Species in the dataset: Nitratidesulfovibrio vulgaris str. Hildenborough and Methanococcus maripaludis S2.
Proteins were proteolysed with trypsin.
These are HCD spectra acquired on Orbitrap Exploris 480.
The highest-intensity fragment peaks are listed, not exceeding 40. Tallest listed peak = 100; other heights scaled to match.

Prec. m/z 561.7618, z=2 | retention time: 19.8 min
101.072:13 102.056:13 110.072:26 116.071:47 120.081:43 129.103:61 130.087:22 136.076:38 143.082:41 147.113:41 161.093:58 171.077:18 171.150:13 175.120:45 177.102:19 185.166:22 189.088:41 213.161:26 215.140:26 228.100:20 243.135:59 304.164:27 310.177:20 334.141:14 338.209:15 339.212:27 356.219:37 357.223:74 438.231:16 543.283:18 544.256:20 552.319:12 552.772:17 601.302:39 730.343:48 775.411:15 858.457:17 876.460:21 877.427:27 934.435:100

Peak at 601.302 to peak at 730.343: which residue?
It works out to 129.041, which fits glutamate (E) (residue mass 129.043).

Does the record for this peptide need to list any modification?
No, there is none to report.

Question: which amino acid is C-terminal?
K, lysine.

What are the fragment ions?
147.113: y1 +K, 310.177: y2 +Y, 601.302: y4 +YQ, 730.343: y5 +E, 934.435: y7 +GF, 189.088: b2 +ST, 129.103: y1-H2O, 130.087: y1-NH3, 171.077: b2-H2O, 228.100: b3-H2O, 161.093: a2, 334.141: internal-GFE, 101.072: imm Q, 102.056: imm E, 120.081: imm F, 136.076: imm Y

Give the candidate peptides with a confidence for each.
STGFEYQYK
Confidence in the match: high

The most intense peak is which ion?
m/z 934.435 corresponds to y7, i.e. the last 7 residues (GFEYQYK), charge 1+.

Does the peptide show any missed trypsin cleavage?
Zero.

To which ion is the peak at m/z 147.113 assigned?
For m/z 147.113, the assignment is y1: the last residue (K), charge 1+.